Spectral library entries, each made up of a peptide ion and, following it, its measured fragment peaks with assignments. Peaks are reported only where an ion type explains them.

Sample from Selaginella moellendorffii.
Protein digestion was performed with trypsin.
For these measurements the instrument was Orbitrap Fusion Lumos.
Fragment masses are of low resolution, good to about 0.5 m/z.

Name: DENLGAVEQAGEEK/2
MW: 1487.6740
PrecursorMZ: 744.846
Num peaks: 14
444.32 10 a_4 or y_4-H2O
472.45 17 b_4
511.30 9 b_5-H2O
583.34 12 b_6-NH3
600.38 9 b_6
623.24 11 y_12^2
735.61 100 p-H2O^2
790.41 60 y_7
791.53 11 y_7 iso1
889.69 33 y_8
890.66 18 y_8 iso1
960.80 17 y_9
1017.69 45 y_10
1018.68 14 y_10 iso1
P(correct): 0.98